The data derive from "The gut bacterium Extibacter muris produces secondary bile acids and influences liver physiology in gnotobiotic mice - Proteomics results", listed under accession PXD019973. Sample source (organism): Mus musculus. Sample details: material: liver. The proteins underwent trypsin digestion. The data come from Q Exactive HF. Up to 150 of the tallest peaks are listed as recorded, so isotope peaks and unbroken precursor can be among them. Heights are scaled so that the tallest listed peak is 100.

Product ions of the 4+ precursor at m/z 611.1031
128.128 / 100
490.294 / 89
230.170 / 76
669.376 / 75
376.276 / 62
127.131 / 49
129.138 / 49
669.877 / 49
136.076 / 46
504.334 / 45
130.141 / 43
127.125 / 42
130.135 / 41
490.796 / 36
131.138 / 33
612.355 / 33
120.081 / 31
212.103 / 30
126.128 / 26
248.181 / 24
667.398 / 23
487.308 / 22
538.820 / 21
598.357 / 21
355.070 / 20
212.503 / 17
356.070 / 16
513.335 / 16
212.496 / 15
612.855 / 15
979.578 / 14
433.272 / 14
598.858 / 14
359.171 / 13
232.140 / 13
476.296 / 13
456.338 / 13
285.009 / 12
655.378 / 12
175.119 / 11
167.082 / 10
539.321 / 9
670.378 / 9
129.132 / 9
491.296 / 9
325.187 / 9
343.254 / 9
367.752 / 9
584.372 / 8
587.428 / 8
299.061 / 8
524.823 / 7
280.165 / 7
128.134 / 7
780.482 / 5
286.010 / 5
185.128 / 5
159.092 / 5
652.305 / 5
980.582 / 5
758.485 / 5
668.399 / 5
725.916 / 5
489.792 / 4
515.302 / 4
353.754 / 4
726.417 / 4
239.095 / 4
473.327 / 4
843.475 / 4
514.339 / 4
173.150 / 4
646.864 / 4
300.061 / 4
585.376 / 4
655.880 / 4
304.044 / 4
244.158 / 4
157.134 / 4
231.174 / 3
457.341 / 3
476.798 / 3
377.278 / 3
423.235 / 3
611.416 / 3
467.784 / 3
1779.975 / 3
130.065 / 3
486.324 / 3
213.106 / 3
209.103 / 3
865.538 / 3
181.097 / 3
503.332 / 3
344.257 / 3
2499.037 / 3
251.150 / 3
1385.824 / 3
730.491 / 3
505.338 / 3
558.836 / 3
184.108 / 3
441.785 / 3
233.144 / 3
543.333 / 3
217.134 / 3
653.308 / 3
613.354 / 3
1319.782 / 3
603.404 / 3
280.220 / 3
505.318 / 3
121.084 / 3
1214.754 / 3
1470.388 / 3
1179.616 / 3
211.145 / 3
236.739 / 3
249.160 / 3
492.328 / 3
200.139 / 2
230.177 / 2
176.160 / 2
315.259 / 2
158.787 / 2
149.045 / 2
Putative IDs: {"[TMT6plex]-K[TMT6plex]FMNPFNLPNLYQK[TMT6plex]": "firm, 99%"}
Elemental formula: C107[13C]12H184N23[15N]3O26S; Monoisotopic mass: 2440.3909 Da; Mass error: -3.1 ppm; Intensity explained: 70%; Backbone bonds with an ion: 11 of 13; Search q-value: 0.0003; From protein: Stress-induced-phosphoprotein 1 (Stip1, Q60864); Residues: 123-136; Precursor neutral mass: 2440.383 Da
Ion assignments:
immonium F: 120.081
immonium F isotope: 121.084
reporter: 126.128
reporter: 127.125
reporter: 127.131
reporter: 128.128
reporter: 128.134
reporter: 129.132
reporter: 129.138
reporter: 130.135
reporter: 130.141
reporter: 131.138
immonium Y: 136.076
NP-CO internal: 184.108
LP internal: 211.145
NP internal: 212.103
NP internal isotope: 213.106
whole tag: 230.170
whole tag isotope: 231.174
y2-NH3++: 244.158
NLP internal: 325.187
NPF internal: 359.171
b2++: 367.752
y1+: 376.276
y1+ isotope: 377.278
b3++: 433.272
y2-H2O+: 486.324
y2-NH3+: 487.308
b4++: 490.294
b4++ isotope: 490.796
b4++ 2nd isotope: 491.296
y2+: 504.334
y2+ isotope: 505.338
b5++: 538.820
b5++ isotope: 539.321
b1+: 587.428
y3+: 667.398
y3+ isotope: 668.399
b7++: 669.376
b7++ isotope: 669.877
b7++ 2nd isotope: 670.378
b8++: 725.916
b8++ isotope: 726.417
y4+: 780.482
b3+: 865.538
b4+: 979.578
b4+ isotope: 980.582